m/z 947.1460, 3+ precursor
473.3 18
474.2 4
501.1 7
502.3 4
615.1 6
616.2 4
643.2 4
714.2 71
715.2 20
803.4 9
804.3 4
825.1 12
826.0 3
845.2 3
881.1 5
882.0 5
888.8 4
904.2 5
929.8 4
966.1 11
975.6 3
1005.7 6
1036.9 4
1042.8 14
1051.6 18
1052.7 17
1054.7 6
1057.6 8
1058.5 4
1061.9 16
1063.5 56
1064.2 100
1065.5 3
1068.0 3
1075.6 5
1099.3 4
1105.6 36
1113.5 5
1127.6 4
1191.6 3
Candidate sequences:
#1 (+42.01)-AEEENVPVPALPEGQSVFTPM(+15.99)VATLR | 0.90
Modifications: acetylation on the N-terminus and oxidation on M21
Elemental formula: C125H199N31O42S
Monoisotopic mass: 2838.4110 Da
Matched intensity: 40%
Bond coverage: 7 of 25
Order taken from the database: A1-E4, P7-L11, P12-S16, F18-T19, P20-R26
Fragment annotation:
b4	501.1
b5	615.1
b6	714.2
b6 isotope	715.2
y7	803.4
y7 isotope	804.3
y15^2	825.1
b16^2	845.2
y9	1051.6
y20^2	1063.5
b11	1191.6

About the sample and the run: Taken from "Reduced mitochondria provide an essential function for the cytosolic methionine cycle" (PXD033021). Sample source (organism): Paratrimastix pyriformis. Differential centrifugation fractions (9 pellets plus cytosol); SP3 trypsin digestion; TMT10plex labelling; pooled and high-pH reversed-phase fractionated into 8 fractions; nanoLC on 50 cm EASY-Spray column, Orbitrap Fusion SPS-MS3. Sample details: material: cells; tmt channels: differential centrifugation subcellular fractions (LOPIT). Enzymatic digestion was performed using trypsin. Spectra were acquired by CID fragmentation; the instrument was Orbitrap Fusion. The fragment scans are low resolution (about ±0.5 m/z).